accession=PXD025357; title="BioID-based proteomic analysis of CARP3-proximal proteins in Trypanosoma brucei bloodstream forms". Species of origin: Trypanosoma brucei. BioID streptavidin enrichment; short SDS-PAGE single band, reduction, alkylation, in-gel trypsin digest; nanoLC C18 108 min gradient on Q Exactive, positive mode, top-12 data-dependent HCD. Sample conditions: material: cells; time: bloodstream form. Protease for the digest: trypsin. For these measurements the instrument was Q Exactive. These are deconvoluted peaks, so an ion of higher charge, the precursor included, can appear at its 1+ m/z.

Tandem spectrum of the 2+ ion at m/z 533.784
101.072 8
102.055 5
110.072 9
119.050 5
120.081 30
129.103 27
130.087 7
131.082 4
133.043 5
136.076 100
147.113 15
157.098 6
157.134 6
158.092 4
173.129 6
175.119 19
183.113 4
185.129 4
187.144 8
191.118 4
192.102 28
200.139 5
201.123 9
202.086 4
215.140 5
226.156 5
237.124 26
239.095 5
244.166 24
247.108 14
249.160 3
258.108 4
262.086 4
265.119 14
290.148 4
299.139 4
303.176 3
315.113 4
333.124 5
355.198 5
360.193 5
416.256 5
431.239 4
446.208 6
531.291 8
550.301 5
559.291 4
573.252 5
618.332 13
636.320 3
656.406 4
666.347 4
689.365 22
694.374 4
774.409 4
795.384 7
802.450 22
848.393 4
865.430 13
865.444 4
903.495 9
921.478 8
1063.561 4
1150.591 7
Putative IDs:
* YTLATC[Carbamidomethyl]IPK (confident, 99%)
Chemical formula: C48H79N11O14S; Calculated monoisotopic mass: 1065.5529 Da; Cleavages seen: 6 of 8; Protein match: Phospholipid-transporting ATPase, putative (Tb11.52.0018, Q382N5); Location: 44-52; Organism: Trypanosoma brucei
Explained peaks:
129.10 → y1-18
130.09 → y1-17
133.04 → imm(C(cam))
136.08 → imm(Y)
147.11 → y1
157.13 → internal LA-28
185.13 → internal LA
187.14 → internal TL-28
215.14 → internal TL
226.16 → y2-18
237.12 → a2
244.17 → y2
247.11 → b2-18
262.09 → internal TC[Carbamidomethyl]
265.12 → b2
315.11 → internal ATC[Carbamidomethyl]-18
333.12 → internal ATC[Carbamidomethyl]
360.19 → b3-18
446.21 → internal LATC[Carbamidomethyl]
618.33 → y5
689.37 → y6
802.45 → y7
903.50 → y8